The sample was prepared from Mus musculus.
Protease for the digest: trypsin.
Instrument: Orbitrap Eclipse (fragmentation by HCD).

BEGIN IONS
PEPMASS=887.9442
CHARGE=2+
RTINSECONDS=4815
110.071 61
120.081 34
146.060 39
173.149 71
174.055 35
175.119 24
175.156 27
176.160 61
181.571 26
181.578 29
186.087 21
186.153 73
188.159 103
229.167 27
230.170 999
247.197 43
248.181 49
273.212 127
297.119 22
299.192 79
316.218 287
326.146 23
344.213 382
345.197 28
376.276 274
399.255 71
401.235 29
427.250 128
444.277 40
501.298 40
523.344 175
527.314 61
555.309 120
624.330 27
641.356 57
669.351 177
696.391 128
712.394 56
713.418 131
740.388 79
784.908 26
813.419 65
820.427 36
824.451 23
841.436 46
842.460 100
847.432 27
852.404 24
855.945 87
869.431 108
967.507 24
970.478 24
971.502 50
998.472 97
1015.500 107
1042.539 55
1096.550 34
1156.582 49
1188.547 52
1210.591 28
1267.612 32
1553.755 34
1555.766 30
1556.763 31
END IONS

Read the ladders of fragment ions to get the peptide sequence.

For precursor m/z 887.9442 and charge 2+: neutral mass 1773.874 Da.

y ions in order from the C-terminus, measured from water plus a proton (19.018):
y1 376.276: +357.258 = K(+229.16)
y2 523.344: +147.068 = F
y3 713.418: +190.074 = W(+3.99)
y4 842.460: +129.042 = E
y5 971.502: +129.042 = E
y6 1042.539: +71.037 = A
y7 1156.582: +114.043 = N
Last y -> MH+ (whole peptide): 618.30 = a gap, not read here

The steps fix [618.30]NAEEW[+3.9949]FK[+229.1629], where a mass stands for residues that they leave open.

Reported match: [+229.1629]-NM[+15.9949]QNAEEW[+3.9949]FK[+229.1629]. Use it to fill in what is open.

[+229.1629]-NM[+15.9949]Q accounts for the 618.30 gap (calc. 618.300).
Its calculated mass is 1773.876 Da, and the precursor gives 1773.874.

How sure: 90%
Ion assignments: 376.276 y1+, 523.344 y2+, 713.418 y3+, 842.460 y4+, 971.502 y5+, 1042.539 y6+, 1156.582 y7+, 344.213 b1+, 696.391 y3-NH3+, 824.451 y4-H2O+, 1267.612 y8-NH3+, 427.250 b2-CH4SO+, 555.309 b3-CH4SO+, 669.351 b4-CH4SO+, 740.388 b5-CH4SO+, 869.431 b6-CH4SO+, 998.472 b7-CH4SO+, 1188.547 b8-CH4SO+, 316.218 a1+, 855.945 parent-CH4SO++, 120.081 imm(F), 230.170 intact tag